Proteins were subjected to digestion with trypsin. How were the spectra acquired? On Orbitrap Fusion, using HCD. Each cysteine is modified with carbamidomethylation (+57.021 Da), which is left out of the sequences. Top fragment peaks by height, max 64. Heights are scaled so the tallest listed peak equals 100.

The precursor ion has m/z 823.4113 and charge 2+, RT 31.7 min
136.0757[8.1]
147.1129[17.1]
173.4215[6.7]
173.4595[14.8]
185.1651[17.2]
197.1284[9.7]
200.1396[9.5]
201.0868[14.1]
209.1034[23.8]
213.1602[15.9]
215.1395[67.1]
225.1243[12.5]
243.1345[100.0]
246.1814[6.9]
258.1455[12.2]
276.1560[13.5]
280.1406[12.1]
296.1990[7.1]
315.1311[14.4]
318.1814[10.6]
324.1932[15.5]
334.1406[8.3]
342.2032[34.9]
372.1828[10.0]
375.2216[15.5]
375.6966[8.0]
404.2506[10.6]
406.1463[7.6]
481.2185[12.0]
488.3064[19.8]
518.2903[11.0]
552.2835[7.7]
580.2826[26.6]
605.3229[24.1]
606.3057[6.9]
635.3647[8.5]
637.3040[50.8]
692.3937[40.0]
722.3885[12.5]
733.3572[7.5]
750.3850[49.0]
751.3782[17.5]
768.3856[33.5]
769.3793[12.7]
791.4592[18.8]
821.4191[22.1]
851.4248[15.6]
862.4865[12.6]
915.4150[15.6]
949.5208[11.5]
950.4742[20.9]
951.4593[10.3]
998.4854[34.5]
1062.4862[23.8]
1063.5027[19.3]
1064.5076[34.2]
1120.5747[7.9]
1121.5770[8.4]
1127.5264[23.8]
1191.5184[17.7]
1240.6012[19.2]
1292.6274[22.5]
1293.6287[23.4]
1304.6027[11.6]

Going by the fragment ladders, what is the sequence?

Neutral mass 1644.808 Da (precursor m/z 823.4113, 2+).

The y ions, taken from the C-terminus, build up from water plus a proton (19.018):
y1 147.1129: +128.0951 = K
y2 246.1814: +99.0685 = V
y4 404.2506: +158.0692 = possibly A + S, or G + T
y5 518.2903: +114.0397 = N
y6 605.3229: +87.0326 = S
y7 768.3856: +163.0627 = Y
y8 915.4150: +147.0294 = M(+15.99)
y9 1062.4862: +147.0712 = F
y10 1191.5184: +129.0322 = E
y11 1304.6027: +113.0843 = L/I
Taking the last y ion from MH+ leaves 341.21 = a gap that this step does not resolve

The b ions, taken from the N-terminus, build up from a proton (1.007):
b2 243.1345: +242.1272 = possibly E + L/I, or K + N
b3 342.2032: +99.0687 = V

Partial sequence: <gap 242.1272>VLEFM[+15.9949]YSN<gap 158.0692>VK. Mass does not tell L from I, so L stands for either.

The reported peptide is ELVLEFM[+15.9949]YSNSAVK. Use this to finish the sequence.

Gap 242.1272 -> EL (242.127)
Gap 158.0692 -> SA (158.069)
The peptide's calculated mass is 1644.807 Da.

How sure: 99%
Identified fragments: Imm-Y 136.0757 | y1 147.1129 | a2 215.1395 | b2-18 225.1243 | b2 243.1345 | y2 246.1814 | SAV internal 258.1455 | b3-18 324.1932 | b3 342.2032 | y7-18^2 375.6966 | y4 404.2506 | y5 518.2903 | y6 605.3229 | y7-18 750.3850 | y7 768.3856 | y8-64 851.4248 | y8 915.4150 | y9-64 998.4854 | y9 1062.4862 | y10-64 1127.5264 | y10 1191.5184 | y11 1304.6027